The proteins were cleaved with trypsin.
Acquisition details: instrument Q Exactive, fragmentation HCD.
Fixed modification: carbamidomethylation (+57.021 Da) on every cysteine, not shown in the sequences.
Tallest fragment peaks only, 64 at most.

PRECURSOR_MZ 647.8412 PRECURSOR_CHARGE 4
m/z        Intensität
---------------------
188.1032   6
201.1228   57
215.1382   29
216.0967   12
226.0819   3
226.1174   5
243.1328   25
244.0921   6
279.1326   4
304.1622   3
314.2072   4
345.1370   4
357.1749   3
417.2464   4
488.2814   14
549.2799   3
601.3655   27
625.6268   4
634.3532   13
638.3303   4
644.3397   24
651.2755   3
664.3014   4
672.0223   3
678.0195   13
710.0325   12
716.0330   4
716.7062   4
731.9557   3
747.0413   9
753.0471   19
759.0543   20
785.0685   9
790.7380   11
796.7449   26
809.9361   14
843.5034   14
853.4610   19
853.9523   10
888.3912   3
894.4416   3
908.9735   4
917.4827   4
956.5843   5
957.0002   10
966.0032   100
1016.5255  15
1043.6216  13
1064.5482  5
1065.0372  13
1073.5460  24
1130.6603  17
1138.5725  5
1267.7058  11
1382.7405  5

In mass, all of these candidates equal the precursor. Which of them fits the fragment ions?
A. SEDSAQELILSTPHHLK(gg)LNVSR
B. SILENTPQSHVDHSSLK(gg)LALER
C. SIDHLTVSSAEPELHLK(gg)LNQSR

Answer: B
b and y ions with a match: 0 for A, 24 for B and 2 for C.

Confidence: near certain, 99%
Annotated peaks: {"188.1032": "int. NT-CO", "201.1228": "b2", "215.1382": "int. LE-CO", "216.0967": "int. NT", "226.0819": "int. EN-H2O", "226.1174": "int. PQ", "243.1328": "int. LE", "244.0921": "int. EN", "304.1622": "y2", "314.2072": "b3", "345.1370": "int. ENT", "357.1749": "int. LEN", "417.2464": "y3", "488.2814": "y4", "549.2799": "int. PQSHV", "601.3655": "y5", "634.3532": "y10^2+", "644.3397": "y16^3+", "664.3014": "int. PQSHVD", "678.0195": "y17^3+", "716.0330": "y18^3+", "759.0543": "y19^3+", "796.7449": "y20^3+", "809.9361": "y13^2+", "843.5034": "y6", "853.4610": "y14^2+", "908.9735": "y15-NH3^2+", "917.4827": "y15^2+", "956.5843": "y7", "957.0002": "y16-H2O^2+", "966.0032": "y16^2+", "1016.5255": "y17^2+", "1043.6216": "y8", "1064.5482": "y18-H2O^2+", "1065.0372": "y18-NH3^2+", "1073.5460": "y18^2+", "1130.6603": "y9", "1267.7058": "y10", "1382.7405": "y11"}